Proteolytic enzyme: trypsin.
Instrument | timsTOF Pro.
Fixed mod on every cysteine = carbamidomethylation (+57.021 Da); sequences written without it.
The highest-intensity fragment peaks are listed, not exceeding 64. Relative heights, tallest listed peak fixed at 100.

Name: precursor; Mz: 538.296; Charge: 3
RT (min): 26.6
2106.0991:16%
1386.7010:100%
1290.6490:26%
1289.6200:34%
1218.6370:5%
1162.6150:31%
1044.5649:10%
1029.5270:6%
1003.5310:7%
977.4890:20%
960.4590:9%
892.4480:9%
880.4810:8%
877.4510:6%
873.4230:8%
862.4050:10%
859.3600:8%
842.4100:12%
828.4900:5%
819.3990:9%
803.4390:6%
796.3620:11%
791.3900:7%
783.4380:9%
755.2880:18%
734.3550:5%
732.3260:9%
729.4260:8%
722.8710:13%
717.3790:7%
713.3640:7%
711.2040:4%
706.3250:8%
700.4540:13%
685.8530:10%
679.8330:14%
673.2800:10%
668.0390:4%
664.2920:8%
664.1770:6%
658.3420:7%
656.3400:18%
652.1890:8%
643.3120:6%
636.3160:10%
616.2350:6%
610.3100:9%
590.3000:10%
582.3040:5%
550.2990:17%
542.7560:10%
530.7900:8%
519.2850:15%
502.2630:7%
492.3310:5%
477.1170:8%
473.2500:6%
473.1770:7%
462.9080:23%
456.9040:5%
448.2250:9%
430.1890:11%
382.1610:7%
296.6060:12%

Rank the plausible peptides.
LIPAGTGLAYHSERK
Confidence: near certain, 99%
Also possible: none

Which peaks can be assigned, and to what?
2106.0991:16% [?]
1386.7010:100% [y13+]
1290.6490:26% [?]
1289.6200:34% [?]
1218.6370:5% [y11+]
1162.6150:31% [?]
1044.5649:10% [?]
1029.5270:6% [?]
1003.5310:7% [y8+]
977.4890:20% [?]
960.4590:9% [?]
892.4480:9% [?]
880.4810:8% [?]
877.4510:6% [?]
873.4230:8% [y7-NH3+]
862.4050:10% [?]
859.3600:8% [?]
842.4100:12% [?]
828.4900:5% [?]
819.3990:9% [y6+]
803.4390:6% [?]
796.3620:11% [?]
791.3900:7% [?]
783.4380:9% [?]
755.2880:18% [?]
734.3550:5% [?]
732.3260:9% [?]
729.4260:8% [?]
722.8710:13% [?]
717.3790:7% [?]
713.3640:7% [?]
711.2040:4% [?]
706.3250:8% [?]
700.4540:13% [?]
685.8530:10% [?]
679.8330:14% [?]
673.2800:10% [?]
668.0390:4% [?]
664.2920:8% [?]
664.1770:6% [?]
658.3420:7% [?]
656.3400:18% [y5+]
652.1890:8% [?]
643.3120:6% [?]
636.3160:10% [y12-H2O++]
616.2350:6% [?]
610.3100:9% [?]
590.3000:10% [?]
582.3040:5% [b12-H2O++]
550.2990:17% [?]
542.7560:10% [?]
530.7900:8% [y9++]
519.2850:15% [y4+]
502.2630:7% [y8++]
492.3310:5% [?]
477.1170:8% [?]
473.2500:6% [?]
473.1770:7% [?]
462.9080:23% [y13+++]
456.9040:5% [?]
448.2250:9% [?]
430.1890:11% [?]
382.1610:7% [?]
296.6060:12% [?]